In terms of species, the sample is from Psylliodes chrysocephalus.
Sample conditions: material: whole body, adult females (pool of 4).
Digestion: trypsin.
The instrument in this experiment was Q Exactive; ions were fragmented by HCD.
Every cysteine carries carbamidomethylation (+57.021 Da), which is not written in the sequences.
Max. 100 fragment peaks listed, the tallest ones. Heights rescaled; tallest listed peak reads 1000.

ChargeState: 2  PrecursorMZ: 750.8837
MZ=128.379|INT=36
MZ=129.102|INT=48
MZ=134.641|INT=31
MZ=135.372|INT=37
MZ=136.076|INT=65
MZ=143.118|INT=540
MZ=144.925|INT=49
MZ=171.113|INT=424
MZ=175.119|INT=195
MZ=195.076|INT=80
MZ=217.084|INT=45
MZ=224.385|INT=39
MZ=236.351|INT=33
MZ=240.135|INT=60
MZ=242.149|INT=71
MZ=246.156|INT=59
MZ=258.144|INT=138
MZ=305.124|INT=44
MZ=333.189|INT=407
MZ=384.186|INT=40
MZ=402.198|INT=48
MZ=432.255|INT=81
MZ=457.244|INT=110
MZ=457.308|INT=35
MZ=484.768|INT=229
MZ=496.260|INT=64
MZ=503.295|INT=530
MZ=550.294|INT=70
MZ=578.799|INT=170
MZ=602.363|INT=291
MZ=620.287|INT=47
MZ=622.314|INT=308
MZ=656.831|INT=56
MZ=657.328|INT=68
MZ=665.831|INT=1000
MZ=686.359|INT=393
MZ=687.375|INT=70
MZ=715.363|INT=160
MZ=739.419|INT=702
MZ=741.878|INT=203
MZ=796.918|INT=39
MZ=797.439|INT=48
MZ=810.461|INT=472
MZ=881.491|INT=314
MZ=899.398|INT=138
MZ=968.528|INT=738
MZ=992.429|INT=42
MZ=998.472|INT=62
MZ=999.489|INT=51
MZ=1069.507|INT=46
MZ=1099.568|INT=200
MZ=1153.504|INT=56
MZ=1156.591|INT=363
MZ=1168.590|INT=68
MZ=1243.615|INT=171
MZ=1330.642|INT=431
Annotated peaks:
m/z 175.119: y1
m/z 246.156: y2
m/z 333.189: y3
m/z 432.255: y4
m/z 503.295: y5
m/z 602.363: y6
m/z 739.419: y7
m/z 810.461: y8
m/z 881.491: y9
m/z 968.528: y10
m/z 484.768: y10++
m/z 1099.568: y11
m/z 550.294: y11++
m/z 1156.591: y12
m/z 578.799: y12++
m/z 1243.615: y13
m/z 622.314: y13++
m/z 1330.642: y14
m/z 665.831: y14++
m/z 715.363: y15++
m/z 171.113: b2
m/z 258.144: b3
m/z 402.198: b5
m/z 899.398: b10
m/z 998.472: b11
m/z 1069.507: b12
m/z 1168.590: b13
m/z 656.831: y14-H2O++
m/z 240.135: b3-H2O
m/z 384.186: b5-H2O
m/z 143.118: a2
m/z 741.878: parent-H2O++
m/z 657.328: y14-H2O++ isotope
Interpretation: AVSSGMSAAHVAVSAR
Probability correct: 0.99
Modifications: none
Calculated monoisotopic mass: 1499.7515 Da
Matched intensity: 85%
Species: Psylliodes chrysocephalus
Measured neutral mass: 1499.753 Da
Stretches of unproven order: none